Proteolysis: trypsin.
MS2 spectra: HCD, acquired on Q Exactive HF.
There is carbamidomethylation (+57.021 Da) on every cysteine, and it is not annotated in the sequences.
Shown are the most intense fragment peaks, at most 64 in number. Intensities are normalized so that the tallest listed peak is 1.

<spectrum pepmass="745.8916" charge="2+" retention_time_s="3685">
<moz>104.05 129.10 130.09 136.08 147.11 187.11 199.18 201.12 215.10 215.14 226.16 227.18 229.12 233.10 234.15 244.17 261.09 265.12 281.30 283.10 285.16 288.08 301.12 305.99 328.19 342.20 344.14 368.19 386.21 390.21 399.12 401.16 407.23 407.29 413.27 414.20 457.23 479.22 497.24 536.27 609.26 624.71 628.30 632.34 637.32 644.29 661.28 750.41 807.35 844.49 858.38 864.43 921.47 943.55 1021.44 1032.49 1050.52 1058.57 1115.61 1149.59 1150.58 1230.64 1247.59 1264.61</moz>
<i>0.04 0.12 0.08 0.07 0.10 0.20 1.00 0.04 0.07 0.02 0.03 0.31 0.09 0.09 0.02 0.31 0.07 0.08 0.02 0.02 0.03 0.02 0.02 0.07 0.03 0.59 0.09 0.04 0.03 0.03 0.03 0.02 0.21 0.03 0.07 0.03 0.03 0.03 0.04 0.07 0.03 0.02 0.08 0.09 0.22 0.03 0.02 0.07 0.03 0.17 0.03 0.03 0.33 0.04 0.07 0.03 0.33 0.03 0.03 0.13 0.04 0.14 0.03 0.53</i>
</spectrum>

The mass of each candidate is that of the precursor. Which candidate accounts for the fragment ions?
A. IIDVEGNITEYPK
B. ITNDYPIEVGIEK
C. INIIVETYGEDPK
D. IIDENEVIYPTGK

Answer: A (IIDVEGNITEYPK).

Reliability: 0.99
Assignments: 147.11 -> y1+; 244.17 -> y2+; 407.23 -> y3+; 536.27 -> y4+; 637.32 -> y5+; 750.41 -> y6+; 864.43 -> y7+; 921.47 -> y8+; 1050.52 -> y9+; 1149.59 -> y10+; 1264.61 -> y11+; 227.18 -> b2+; 342.20 -> b3+; 1247.59 -> b11+; 129.10 -> y1-H2O+; 130.09 -> y1-NH3+; 226.16 -> y2-H2O+; 390.21 -> y3-NH3+; 1032.49 -> y9-H2O+; 199.18 -> a2+; 187.11 -> internal DV-CO; 201.12 -> internal ID-CO; 215.10 -> internal DV; 215.14 -> internal IT; 229.12 -> internal ID; 283.10 -> internal EGN-H2O; 285.16 -> internal GNI; 301.12 -> internal EGN; 328.19 -> internal IDV; 344.14 -> internal DVE; 386.21 -> internal GNIT; 414.20 -> internal EGNI; 457.23 -> internal IDVE; 136.08 -> imm(Y)